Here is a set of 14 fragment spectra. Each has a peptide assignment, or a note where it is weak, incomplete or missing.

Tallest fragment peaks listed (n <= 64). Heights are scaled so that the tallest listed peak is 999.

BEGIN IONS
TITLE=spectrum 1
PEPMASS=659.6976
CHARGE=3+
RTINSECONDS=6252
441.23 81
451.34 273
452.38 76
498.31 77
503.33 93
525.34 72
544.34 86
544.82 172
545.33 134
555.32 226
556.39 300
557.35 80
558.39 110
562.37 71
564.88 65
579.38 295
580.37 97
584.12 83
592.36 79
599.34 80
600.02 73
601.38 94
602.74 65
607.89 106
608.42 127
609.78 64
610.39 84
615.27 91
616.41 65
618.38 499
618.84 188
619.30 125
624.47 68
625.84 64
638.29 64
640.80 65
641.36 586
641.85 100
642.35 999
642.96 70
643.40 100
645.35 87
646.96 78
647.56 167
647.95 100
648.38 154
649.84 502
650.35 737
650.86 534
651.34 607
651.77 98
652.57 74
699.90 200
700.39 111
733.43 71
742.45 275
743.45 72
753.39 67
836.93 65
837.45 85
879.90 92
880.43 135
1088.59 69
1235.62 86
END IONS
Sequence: (+304.21)-ALN(+0.98)EINQFYQK(+304.21)
Posterior probability: 55%
Could also be: (+304.21)-ALNEIN(+0.98)QFYQK(+304.21) 10%
Measured neutral mass: 1976.071 Da
Matched peaks under the best match: y1 at 451.34, y2 at 579.38, y3 at 742.45, b4 at 733.43, b7 at 1088.59, b7^2 at 544.82, b8 at 1235.62, b8^2 at 618.38, b9^2 at 699.90, y2-NH3 at 562.37, y1 M+1 at 452.38, y2 M+1 at 580.37, y3 M+1 at 743.45

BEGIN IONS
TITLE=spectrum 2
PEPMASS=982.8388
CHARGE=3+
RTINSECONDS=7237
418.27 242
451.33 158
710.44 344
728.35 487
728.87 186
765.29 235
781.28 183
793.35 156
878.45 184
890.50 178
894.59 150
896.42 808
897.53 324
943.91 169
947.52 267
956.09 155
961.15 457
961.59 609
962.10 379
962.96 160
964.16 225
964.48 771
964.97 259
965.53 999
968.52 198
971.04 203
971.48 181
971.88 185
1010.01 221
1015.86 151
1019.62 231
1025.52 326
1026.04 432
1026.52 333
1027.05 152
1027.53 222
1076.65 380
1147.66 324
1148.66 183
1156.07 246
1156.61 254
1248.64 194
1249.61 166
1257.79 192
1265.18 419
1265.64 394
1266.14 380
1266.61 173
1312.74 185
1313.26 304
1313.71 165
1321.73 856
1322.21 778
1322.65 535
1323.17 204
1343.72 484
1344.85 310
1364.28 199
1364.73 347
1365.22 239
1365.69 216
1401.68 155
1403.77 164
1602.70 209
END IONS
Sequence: (+304.21)-IYAEDPSNNFM(+15.99)PVAGPLVHLSTPR at M+1
Posterior probability: 30%
Could also be: (+304.21)-IYAEDPSN(+0.98)NFM(+15.99)PVAGPLVHLSTPR 25%; (+304.21)-IYAEDPSNN(+0.98)FM(+15.99)PVAGPLVHLSTPR 25%
Measured neutral mass: 2945.495 Da (M+1 peak)
Matched peaks under the best match: y6 at 710.44, y9 at 1019.62, y10 at 1076.65, y11 at 1147.66, y13 at 1343.72, y19^2 at 1025.52, b1 at 418.27, b5 at 896.42, b11 at 1602.70, b15^2 at 964.16, b5-H2O at 878.45, b5 M+1 at 897.53, y11 M+1 at 1148.66, y13 M+1 at 1344.85

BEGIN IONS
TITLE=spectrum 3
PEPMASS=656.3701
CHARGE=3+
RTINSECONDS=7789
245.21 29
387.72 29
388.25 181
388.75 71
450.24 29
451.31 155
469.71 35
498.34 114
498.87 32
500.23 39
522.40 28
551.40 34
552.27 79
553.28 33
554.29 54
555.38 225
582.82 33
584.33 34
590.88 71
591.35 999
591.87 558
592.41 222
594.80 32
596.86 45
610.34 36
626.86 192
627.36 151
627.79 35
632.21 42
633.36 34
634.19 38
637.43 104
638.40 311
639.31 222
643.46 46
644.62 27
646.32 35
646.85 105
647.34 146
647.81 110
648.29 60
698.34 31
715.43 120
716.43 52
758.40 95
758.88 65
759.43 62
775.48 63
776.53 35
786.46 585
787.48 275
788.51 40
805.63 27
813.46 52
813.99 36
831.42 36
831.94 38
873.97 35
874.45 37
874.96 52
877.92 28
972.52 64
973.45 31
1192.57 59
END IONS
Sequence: IVEPYIAWGYPNLK(+304.21)
Posterior probability: 99%
Bond coverage: 7 of 13 | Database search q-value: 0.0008 | Measured neutral mass: 1966.088 Da
Matched peaks: y1 at 451.31, y4 at 775.48, y4^2 at 388.25, y6^2 at 498.34, y7^2 at 591.35, y8^2 at 626.86, y11^2 at 813.46, y12^2 at 877.92, b6 at 715.43, b7 at 786.46, b8 at 972.52, b10 at 1192.57, b10^2 at 596.86, b13^2 at 758.88, b5-H2O at 584.33, y4-NH3 or a7 at 758.40, b6 M+1 at 716.43, y4 M+1 at 776.53, b7 M+1 at 787.48, b8 M+1 at 973.45

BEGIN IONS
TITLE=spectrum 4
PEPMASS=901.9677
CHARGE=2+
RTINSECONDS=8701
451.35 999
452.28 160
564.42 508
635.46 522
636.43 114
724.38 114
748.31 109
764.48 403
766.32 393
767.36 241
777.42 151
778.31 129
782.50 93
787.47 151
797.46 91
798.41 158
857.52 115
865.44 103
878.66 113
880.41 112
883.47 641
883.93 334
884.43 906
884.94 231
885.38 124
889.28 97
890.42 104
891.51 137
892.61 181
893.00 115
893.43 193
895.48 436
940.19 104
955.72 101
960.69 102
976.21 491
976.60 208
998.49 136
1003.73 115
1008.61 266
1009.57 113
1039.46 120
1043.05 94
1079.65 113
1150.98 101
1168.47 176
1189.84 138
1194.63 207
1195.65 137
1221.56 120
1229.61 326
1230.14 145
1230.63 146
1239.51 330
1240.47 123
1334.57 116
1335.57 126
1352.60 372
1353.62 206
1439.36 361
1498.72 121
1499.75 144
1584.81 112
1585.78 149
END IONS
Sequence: SYLNMDAIMEAIK(+304.21)
Posterior probability: 99%
Bond coverage: 8 of 12 | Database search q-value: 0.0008 | Measured neutral mass: 1801.921 Da
Matched peaks: y1 at 451.35, y2 at 564.42, y3 at 635.46, y4 at 764.48, y5 at 895.48, y6 at 1008.61, y7 at 1079.65, y8 at 1194.63, b6 at 724.38, b9 at 1039.46, b10 at 1168.47, b11 at 1239.51, b12 at 1352.60, b8-H2O at 890.42, b11-H2O at 1221.56, b12-H2O at 1334.57, b12-NH3 at 1335.57, a8 at 880.41, precursor-H2O^2 at 893.00, y1 M+1 at 452.28, y3 M+1 at 636.43, y6 M+1 at 1009.57, y8 M+1 at 1195.65, b11 M+1 at 1240.47, b12 M+1 at 1353.62

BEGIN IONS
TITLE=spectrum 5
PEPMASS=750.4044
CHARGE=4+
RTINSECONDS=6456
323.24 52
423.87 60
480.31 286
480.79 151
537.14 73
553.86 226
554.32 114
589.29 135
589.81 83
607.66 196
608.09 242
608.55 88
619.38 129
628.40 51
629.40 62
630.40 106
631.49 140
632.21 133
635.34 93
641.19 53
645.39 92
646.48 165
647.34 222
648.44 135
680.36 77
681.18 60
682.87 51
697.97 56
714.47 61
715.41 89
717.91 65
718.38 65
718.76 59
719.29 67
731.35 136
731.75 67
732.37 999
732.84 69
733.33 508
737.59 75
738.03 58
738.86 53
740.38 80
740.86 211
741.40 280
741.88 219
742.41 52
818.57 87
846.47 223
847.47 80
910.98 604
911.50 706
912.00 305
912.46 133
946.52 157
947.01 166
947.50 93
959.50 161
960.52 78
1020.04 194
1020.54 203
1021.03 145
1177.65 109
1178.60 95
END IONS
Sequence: (+304.21)-GGAEVQIFAPDVPQMHVIDHTK(+304.21) at M+1
Posterior probability: 60%
Could also be: (+304.21)-GGAEVQIFAPDVPQ(+0.98)MHVIDHTK(+304.21) 5%
Measured neutral mass: 2997.588 Da (M+1 peak)
Matched peaks under the best match: y11^3 at 537.14, y13^2 at 910.98, y14^2 at 946.52, y14^3 at 631.49, y15^2 at 1020.04, b4 at 619.38, b5 at 718.38, b6 at 846.47, b7 at 959.50, b9 at 1177.65, b6 M+1 at 847.47, b7 M+1 at 960.52, b9 M+1 at 1178.60

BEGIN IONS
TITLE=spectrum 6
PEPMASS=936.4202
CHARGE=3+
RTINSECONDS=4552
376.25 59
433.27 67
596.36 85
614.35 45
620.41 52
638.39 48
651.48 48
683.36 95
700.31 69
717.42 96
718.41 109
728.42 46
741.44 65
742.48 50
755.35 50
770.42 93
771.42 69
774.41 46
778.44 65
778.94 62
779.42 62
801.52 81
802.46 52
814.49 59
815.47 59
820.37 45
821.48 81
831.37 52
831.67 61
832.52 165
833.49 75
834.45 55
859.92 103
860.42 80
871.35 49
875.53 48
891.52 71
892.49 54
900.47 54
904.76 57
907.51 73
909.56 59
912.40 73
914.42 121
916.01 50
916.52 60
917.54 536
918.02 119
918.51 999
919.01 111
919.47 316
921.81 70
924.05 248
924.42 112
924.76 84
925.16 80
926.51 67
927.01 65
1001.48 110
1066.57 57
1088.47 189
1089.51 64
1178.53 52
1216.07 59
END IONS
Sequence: (+304.21)-AAFGGSGGRGSSSGGGYSSGSSSYGSGGR at M+2
Posterior probability: 90%
Bond coverage: 10 of 28 | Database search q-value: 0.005 | Measured neutral mass: 2806.239 Da (M+2 peak)
Matched peaks: y5 at 433.27, y6 at 596.36, y7 at 683.36, y8 at 770.42, y10 at 914.42, y11 at 1001.48, y12 at 1088.47, y17^2 at 755.35, b4 at 651.48, b8 at 909.56, b8-H2O at 891.52, y12 M+1 at 1089.51

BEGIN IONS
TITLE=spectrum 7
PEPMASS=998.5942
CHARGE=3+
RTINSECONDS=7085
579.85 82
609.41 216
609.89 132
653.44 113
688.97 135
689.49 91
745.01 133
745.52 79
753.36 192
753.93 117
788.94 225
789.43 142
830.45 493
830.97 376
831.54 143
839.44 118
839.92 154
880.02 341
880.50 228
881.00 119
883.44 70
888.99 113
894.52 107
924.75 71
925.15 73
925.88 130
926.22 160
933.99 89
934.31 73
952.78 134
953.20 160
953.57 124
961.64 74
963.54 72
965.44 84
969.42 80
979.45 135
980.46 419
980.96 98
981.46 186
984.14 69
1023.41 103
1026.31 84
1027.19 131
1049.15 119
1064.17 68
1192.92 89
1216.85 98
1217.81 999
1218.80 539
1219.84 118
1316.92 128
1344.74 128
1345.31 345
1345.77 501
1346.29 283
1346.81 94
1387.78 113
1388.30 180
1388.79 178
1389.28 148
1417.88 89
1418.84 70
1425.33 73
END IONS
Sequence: HGAK(+304.21)LLYAFAEATVPK(+304.21)VTVITR
Posterior probability: 90%
Bond coverage: 9 of 21 | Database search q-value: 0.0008 | Measured neutral mass: 2992.761 Da
Matched peaks: y8 at 1217.81, y8^2 at 609.41, y9 at 1316.92, y10 at 1417.88, y21^3 at 953.20, b6 at 924.75, b8^2 at 579.85, b9^2 at 653.44, b10^2 at 688.97, b11^2 at 753.36, b12^2 at 788.94, b13^2 at 839.92, b14^2 at 888.99, b14-H2O^2 at 880.02, b13-H2O^2 or b18-H2O^3 at 830.45, y8 M+1 at 1218.80, y10 M+1 at 1418.84

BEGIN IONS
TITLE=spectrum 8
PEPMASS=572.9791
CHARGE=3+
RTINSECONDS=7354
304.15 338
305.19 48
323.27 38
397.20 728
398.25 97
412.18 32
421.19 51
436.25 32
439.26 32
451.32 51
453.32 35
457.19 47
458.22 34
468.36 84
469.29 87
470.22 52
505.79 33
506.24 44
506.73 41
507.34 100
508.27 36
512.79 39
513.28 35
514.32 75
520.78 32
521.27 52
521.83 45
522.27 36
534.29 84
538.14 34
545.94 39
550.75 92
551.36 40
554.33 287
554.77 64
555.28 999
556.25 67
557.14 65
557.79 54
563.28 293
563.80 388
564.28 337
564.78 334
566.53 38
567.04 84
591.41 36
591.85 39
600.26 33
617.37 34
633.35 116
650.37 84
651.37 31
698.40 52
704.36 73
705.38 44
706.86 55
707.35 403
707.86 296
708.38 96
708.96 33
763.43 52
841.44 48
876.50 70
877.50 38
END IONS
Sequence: (+304.21)-MVDIIHSVVDER
Posterior probability: 99%
Bond coverage: 7 of 11 | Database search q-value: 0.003 | Measured neutral mass: 1715.915 Da
Matched peaks: y2 at 304.15, y5 at 617.37, y6 at 704.36, y7 at 841.44, y9^2 at 534.29, b1 at 436.25, b3 at 650.37, b4 at 763.43, b5 at 876.50, b7^2 at 550.75, b10^2 at 707.35, b6^2 or a2 at 507.34, precursor-H2O^3 at 567.04, b3 M+1 at 651.37, b5 M+1 at 877.50

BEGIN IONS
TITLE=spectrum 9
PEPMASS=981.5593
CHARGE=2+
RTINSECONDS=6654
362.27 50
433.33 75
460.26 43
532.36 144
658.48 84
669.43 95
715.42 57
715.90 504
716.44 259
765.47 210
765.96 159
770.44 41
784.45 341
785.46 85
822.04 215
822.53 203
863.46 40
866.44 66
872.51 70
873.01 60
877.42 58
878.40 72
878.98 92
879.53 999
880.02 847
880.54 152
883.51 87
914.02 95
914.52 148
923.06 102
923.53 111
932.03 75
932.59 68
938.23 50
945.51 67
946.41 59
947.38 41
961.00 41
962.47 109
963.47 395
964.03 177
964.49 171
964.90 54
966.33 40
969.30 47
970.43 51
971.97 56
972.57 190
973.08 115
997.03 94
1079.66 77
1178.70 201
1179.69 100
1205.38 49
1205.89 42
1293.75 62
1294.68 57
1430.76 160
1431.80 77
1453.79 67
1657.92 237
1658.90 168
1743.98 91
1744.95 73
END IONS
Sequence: (+304.21)-GAVHDVK(+304.21)DVLDSV
Posterior probability: 99%
Bond coverage: 9 of 12 | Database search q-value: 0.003 | Measured neutral mass: 1961.104 Da
Matched peaks: y7 at 1079.66, y8 at 1178.70, y9 at 1293.75, y10 at 1430.76, b1 at 362.27, b4 at 669.43, b5 at 784.45, b6 at 883.51, b7^2 at 658.48, b10^2 at 822.04, b11^2 at 879.53, b12^2 at 923.06, b6-NH3 at 866.44, y5 or b3 at 532.36, y10^2 or b8^2 at 715.90, y11^2 or b9^2 at 765.47, precursor-H2O^2 at 972.57, b5 M+1 at 785.46, y8 M+1 at 1179.69, y9 M+1 at 1294.68, y10 M+1 at 1431.80

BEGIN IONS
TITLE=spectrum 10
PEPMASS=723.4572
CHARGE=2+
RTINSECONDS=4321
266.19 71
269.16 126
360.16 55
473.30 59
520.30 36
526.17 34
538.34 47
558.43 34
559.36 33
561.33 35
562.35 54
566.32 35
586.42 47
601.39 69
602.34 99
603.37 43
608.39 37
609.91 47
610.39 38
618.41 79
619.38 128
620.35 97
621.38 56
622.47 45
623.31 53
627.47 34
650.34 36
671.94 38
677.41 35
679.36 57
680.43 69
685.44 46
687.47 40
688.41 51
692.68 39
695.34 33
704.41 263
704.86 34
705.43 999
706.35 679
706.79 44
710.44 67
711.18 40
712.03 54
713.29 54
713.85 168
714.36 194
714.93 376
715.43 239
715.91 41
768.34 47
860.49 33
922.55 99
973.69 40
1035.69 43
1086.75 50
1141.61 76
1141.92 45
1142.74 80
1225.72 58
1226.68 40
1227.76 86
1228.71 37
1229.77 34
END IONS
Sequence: NITK(+304.21)VLIANR
Posterior probability: 90%
Bond coverage: 4 of 9 | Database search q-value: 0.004 | Measured neutral mass: 1444.900 Da
Matched peaks: y3 at 360.16, y4 at 473.30, y5 at 586.42, y6 at 685.44, b5 at 860.49, b6 at 973.69, b7 at 1086.75, precursor-H2O^2 at 714.93, precursor-NH3^2 at 715.43

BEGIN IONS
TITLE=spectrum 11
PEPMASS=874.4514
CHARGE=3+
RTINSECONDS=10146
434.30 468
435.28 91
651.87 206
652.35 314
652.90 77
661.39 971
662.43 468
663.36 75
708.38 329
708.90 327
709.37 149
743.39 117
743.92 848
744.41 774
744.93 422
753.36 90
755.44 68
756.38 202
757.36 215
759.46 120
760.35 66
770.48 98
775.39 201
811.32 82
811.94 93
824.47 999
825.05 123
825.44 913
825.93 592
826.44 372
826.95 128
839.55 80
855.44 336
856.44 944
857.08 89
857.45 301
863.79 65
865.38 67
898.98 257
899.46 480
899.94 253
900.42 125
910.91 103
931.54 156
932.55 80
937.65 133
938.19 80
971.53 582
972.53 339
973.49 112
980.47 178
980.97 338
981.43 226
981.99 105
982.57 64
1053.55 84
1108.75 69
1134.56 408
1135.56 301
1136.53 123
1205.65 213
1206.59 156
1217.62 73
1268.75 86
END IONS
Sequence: (+304.21)-EPMIGVN(+0.98)QELAYFYPELFR
Posterior probability: 35%
Could also be: (+304.21)-EPMIGVNQELAYFYPELFR at M+1 30%; (+304.21)-EPMIGVNQ(+0.98)ELAYFYPELFR 30%
Measured neutral mass: 2620.332 Da
Matched peaks under the best match: y3 at 435.28, y5 at 661.39, y6 at 824.47, y7 at 971.53, y8 at 1134.56, y9 at 1205.65, y16^2 at 980.47, b1 at 434.30, b4 at 775.39, b6 at 931.54, b9^2 at 652.35, b10^2 at 708.90, b11^2 at 744.41, b12^2 at 825.93, b13^2 at 899.46, b14^2 at 981.43, b4-H2O at 757.36, b6 M+1 at 932.55, y7 M+1 at 972.53, y8 M+1 at 1135.56, y9 M+1 at 1206.59

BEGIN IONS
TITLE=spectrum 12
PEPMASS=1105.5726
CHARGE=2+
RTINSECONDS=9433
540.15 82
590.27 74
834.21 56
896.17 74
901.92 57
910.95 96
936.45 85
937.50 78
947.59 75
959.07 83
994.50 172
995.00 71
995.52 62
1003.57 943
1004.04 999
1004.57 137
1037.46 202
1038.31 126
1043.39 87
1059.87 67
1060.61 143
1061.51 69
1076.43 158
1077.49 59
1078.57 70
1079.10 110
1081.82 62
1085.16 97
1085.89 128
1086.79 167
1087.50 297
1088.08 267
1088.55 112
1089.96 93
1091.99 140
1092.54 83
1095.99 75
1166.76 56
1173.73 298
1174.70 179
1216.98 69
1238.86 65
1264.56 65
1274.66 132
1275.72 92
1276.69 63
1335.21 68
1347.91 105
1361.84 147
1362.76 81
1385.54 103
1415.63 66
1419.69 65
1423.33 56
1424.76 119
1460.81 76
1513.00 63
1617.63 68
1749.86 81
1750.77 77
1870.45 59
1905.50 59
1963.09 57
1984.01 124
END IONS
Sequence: (+304.21)-INTQWLLTSGTTEANAW
Posterior probability: 90%
Bond coverage: 7 of 16 | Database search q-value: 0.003 | Measured neutral mass: 2209.131 Da
Matched peaks: y5 at 590.27, y9 at 936.45, y10 at 1037.46, b5 at 947.59, b6 at 1060.61, b7 at 1173.73, b8 at 1274.66, b9 at 1361.84, b13 at 1749.86, y10 M+1 at 1038.31, b6 M+1 at 1061.51, b7 M+1 at 1174.70, b8 M+1 at 1275.72, b9 M+1 at 1362.76, b13 M+1 at 1750.77

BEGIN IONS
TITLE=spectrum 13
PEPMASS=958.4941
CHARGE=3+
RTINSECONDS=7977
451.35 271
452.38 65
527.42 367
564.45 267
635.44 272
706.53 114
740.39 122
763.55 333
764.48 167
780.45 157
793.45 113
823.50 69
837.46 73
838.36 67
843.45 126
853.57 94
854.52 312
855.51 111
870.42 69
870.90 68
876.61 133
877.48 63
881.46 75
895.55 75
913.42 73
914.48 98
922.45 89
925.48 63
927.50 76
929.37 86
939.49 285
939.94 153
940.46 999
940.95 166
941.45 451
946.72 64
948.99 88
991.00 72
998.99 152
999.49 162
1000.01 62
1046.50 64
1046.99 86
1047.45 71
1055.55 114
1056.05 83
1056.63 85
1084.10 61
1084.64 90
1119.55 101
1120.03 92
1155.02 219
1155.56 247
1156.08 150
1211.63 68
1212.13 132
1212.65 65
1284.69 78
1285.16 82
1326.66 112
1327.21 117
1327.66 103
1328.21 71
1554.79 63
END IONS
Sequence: (+304.21)-AFSAVDTDGN(+0.98)GTIN(+0.98)AQELGAALK(+304.21)
Posterior probability: 50%
Could also be: (+304.21)-AFSAVDTDGN(+0.98)GTINAQ(+0.98)ELGAALK(+304.21) 25%; (+304.21)-AFSAVDTDGN(+0.98)GTINAQELGAALK(+304.21) at M+1 10%
Measured neutral mass: 2872.460 Da
Matched peaks under the best match: y1 at 451.35, y2 at 564.45, y3 at 635.44, y4 at 706.53, y5 at 763.55, y6 at 876.61, y14^2 at 853.57, y16^2 at 939.49, b5 at 780.45, b6 at 895.55, b13 at 1554.79, b15^2 at 870.90, b17^2 at 999.49, b18^2 at 1056.05, b19^2 at 1084.64, b20^2 at 1120.03, b21^2 at 1155.56, b22^2 at 1212.13, b18-H2O^2 at 1046.99, y1 M+1 at 452.38, y5 M+1 at 764.48

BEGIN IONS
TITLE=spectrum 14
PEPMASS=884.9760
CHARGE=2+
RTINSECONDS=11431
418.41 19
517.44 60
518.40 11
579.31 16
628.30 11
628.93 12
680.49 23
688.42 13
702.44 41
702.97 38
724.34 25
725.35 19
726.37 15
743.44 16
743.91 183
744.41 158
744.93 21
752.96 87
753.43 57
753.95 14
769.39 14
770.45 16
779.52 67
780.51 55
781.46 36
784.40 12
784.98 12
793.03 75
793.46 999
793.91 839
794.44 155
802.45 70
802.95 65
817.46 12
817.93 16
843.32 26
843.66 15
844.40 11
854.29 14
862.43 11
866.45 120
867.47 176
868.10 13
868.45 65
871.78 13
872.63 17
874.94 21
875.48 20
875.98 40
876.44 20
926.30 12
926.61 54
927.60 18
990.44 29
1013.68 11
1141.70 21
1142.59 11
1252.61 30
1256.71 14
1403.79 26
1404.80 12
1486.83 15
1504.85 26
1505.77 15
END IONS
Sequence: (+304.21)-LVYVFSQDFTVF
Posterior probability: 90%
Bond coverage: 8 of 11 | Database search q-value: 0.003 | Measured neutral mass: 1767.937 Da
Matched peaks: y7 at 843.32, y8 at 990.44, y10 at 1252.61, b2 at 517.44, b3 at 680.49, b4 at 779.52, b5 at 926.61, b6 at 1013.68, b7 at 1141.70, b9 at 1403.79, b10 at 1504.85, precursor-H2O^2 at 875.98, b2 M+1 at 518.40, b5 M+1 at 927.60, b7 M+1 at 1142.59, b9 M+1 at 1404.80, b10 M+1 at 1505.77

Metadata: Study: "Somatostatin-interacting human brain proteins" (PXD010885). The sample was taken from Homo sapiens. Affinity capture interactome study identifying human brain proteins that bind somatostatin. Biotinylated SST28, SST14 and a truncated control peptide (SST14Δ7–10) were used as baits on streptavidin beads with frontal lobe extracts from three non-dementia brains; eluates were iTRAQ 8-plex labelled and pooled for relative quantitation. Sample conditions: material: brain frontal lobe extract; clinical group: non-dementia postmortem; extract: streptavidin affinity capture eluate with biotinylated somatostatin peptide baits; mixed baits: SST28, SST14, SST14Δ7–10 control. The peptides result from digestion with trypsin. How were the spectra acquired? On Orbitrap Fusion ETD, using CID. Fragment masses are of low resolution, good to about 0.5 m/z.